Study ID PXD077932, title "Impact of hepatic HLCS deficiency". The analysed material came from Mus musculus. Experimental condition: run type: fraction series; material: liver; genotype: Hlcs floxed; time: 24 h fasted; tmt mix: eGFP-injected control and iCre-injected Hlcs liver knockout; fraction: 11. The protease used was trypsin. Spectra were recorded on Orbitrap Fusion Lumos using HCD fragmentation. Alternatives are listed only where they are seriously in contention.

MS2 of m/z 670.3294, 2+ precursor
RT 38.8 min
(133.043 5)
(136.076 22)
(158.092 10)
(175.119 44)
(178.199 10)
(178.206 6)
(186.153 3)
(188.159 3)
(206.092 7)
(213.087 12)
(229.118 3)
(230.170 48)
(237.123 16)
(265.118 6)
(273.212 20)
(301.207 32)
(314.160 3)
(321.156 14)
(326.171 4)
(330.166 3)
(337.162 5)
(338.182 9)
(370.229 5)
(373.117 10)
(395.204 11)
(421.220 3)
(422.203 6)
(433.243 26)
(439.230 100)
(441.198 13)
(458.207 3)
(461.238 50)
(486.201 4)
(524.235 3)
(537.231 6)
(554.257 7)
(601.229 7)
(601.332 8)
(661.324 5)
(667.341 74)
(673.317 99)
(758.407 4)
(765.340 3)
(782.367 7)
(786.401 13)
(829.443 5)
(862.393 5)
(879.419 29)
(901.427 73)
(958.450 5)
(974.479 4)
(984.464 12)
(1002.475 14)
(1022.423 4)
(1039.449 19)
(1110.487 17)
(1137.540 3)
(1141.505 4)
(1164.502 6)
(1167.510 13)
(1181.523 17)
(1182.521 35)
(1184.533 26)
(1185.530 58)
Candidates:
1) (tmt)-AC(cam)PDIDTYR: 99%
Modifications: a TMT 6/10/11-plex tag on the N-terminus and carbamidomethylation on C2
Precursor mass error: +0.1 ppm
Share of listed intensity explained: 76%
Backbone bonds with an ion: 8 of 8
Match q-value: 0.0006
Source protein: Indolethylamine N-methyltransferase (Inmt, P40936)
Position in protein: 170-178
Species: Mus musculus
Measured neutral mass: 1338.644 Da
Peptide ends: one end was not made by the enzyme
Peak identities:
(133.043 5) <immonium C(cam)>
(136.076 22) <immonium Y>
(158.092 10) <y(1)-NH3>
(175.119 44) <y(1)>
(178.199 10) <unknown>
(178.206 6) <unknown>
(186.153 3) <unknown>
(188.159 3) <unknown>
(206.092 7) <unknown>
(213.087 12) <internal PD>
(229.118 3) <internal DI>
(230.170 48) <intact tag>
(237.123 16) <internal TY-CO>
(265.118 6) <internal TY>
(273.212 20) <a(1)>
(301.207 32) <b(1)>
(314.160 3) <unknown>
(321.156 14) <y(2)-NH3>
(326.171 4) <internal PDI>
(330.166 3) <internal IDT>
(337.162 5) <unknown>
(338.182 9) <y(2)>
(370.229 5) <unknown>
(373.117 10) <internal C(cam)PD>
(395.204 11) <unknown>
(421.220 3) <y(3)-H2O>
(422.203 6) <y(3)-NH3>
(433.243 26) <a(2)>
(439.230 100) <y(3)>
(441.198 13) <internal PDID>
(458.207 3) <unknown>
(461.238 50) <b(2)>
(486.201 4) <internal C(cam)PDI>
(524.235 3) <unknown>
(537.231 6) <y(4)-NH3>
(554.257 7) <y(4)>
(601.229 7) <unknown>
(601.332 8) <unknown>
(661.324 5) <parent-H2O(2+)>
(667.341 74) <y(5)>
(673.317 99) <b(4)>
(758.407 4) <a(5)>
(765.340 3) <y(6)-NH3>
(782.367 7) <y(6)>
(786.401 13) <b(5)>
(829.443 5) <unknown>
(862.393 5) <y(7)-NH3>
(879.419 29) <y(7)>
(901.427 73) <b(6)>
(958.450 5) <unknown>
(974.479 4) <a(7)>
(984.464 12) <b(7)-H2O>
(1002.475 14) <b(7)>
(1022.423 4) <y(8)-NH3>
(1039.449 19) <y(8)>
(1110.487 17) <unknown>
(1137.540 3) <unknown>
(1141.505 4) <unknown>
(1164.502 6) <unknown>
(1167.510 13) <unknown>
(1181.523 17) <unknown>
(1182.521 35) <unknown>
(1184.533 26) <unknown>
(1185.530 58) <unknown>